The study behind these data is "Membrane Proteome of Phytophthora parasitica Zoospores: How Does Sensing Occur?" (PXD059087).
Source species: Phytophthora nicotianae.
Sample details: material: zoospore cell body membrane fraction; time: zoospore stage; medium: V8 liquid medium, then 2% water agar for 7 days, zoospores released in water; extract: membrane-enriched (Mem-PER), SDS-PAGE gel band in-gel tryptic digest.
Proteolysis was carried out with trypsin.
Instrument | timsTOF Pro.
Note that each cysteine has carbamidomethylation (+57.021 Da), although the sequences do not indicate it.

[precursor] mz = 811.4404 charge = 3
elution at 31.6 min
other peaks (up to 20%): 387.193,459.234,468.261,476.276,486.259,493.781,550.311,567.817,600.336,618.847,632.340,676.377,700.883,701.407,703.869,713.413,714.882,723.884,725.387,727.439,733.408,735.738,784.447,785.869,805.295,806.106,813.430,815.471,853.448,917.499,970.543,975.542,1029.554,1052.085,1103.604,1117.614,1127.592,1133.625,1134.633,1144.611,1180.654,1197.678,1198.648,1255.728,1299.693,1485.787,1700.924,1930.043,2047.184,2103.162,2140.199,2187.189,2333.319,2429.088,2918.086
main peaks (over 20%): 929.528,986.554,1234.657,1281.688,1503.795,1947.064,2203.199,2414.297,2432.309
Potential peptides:
- VETGVIKPGM[Oxidation]VATFGPVGLSTEVK | 0.99
Modifications: oxidation on M10; Monoisotopic mass: 2431.3032 Da; Mass error: -1.6 ppm; Intensity explained: 61%; Cleavages seen: 14 of 23; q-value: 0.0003; Neutral mass: 2431.299 Da
Interpreted peaks: 387.193: b4 | 476.276: y4 | 486.259: b5 | 493.781: y10^2+ | 676.377: y6 | 714.882: b14-H2O^2+ | 723.884: b14^2+ | 727.439: b7 | 733.408: y7 | 853.448: y17^2+ | 917.499: y18^2+ | 929.528: y9 | 986.554: y10 | 1029.554: b21^2+ | 1052.085: y21^2+ | 1127.592: b11 | 1133.625: y11 | 1180.654: b12-H2O | 1198.648: b12 | 1234.657: y12 | 1281.688: b13-H2O | 1299.693: b13 | 1485.787: b15-H2O | 1503.795: b15 | 1930.043: y19-NH3 | 1947.064: y19 | 2103.162: y21 | 2140.199: y22-CH4SO | 2187.189: y22-NH3 | 2432.309: p